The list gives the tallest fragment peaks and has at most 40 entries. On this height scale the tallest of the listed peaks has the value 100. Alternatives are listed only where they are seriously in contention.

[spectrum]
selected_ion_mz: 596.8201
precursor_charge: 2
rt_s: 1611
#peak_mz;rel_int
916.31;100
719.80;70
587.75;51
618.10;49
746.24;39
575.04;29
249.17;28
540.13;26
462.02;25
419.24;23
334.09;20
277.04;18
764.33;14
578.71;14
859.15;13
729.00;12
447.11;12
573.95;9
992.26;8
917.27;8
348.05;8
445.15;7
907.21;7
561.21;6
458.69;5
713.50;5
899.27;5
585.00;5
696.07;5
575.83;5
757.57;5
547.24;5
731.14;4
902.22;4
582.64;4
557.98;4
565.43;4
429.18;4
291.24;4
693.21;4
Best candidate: IYGLQGVNGSGK 0.99
Molecular formula: C52H85N15O17; Precursor mass error: +0.7 ppm; Backbone bonds with an ion: 9 of 11; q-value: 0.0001; Neutral mass: 1191.626 Da
Explained peaks:
- a2, 249.17
- b2, 277.04
- y3, 291.24
- b3, 334.09
- y4, 348.05
- a4, 419.24
- b4-H2O, 429.18
- y5-NH3, 445.15
- b4, 447.11
- y10++, 458.69
- y5, 462.02
- y11++, 540.13
- a5, 547.24
- b5-NH3, 557.98
- y6, 561.21
- b5, 575.04
- p-H2O++, 587.75
- y7, 618.10
- b7, 731.14
- y8, 746.24
- y9, 859.15
- y10-NH3, 899.27
- b9, 902.22
- y10, 916.31
- y10 13C, 917.27

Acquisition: The sample was digested using trypsin. Fragmentation by CID; spectra measured on Orbitrap Fusion Lumos. Fragments were measured at unit resolution, so match them within 0.5 m/z.